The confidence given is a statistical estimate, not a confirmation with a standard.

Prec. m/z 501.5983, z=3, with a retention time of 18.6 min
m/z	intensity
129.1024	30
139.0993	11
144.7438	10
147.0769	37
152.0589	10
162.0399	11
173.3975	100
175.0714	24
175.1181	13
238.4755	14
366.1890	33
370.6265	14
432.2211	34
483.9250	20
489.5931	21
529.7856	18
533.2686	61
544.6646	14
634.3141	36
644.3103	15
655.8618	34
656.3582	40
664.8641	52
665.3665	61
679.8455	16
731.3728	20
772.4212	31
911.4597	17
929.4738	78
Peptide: SSGTLKPTPTTAADR - 0.99
Modified residues: none; Elemental formula: C62H107N19O24; Precursor mass error: -0.4 ppm; Explained intensity: 65%; Backbone bonds with an ion: 7 of 14; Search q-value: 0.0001; Source protein: Uncharacterized protein (FEAC_08730, A0A0D8FWT2)
Fragment matches: {"y9": 929.4738, "y13++ isotope": 665.3665, "y5": 533.2686, "y13++": 664.8641, "y13-H2O++ isotope": 656.3582, "a2": 147.0769, "y6": 634.3141, "y13-H2O++": 655.8618, "y4": 432.2211, "y7++": 366.1890, "b8": 772.4212, "b2": 175.0714, "y7": 731.3728, "y9-H2O": 911.4597, "y1": 175.1181}

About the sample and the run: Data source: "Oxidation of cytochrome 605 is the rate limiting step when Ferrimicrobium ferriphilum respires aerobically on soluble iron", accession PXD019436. The sample comes from Ferrimicrobium acidiphilum DSM 19497. Sample conditions: run type: fraction series; strain: DSM 19497; material: cells; fraction: basic reverse phase fraction 04. The digestion used trypsin. Instrument: Orbitrap Fusion (fragmentation by HCD).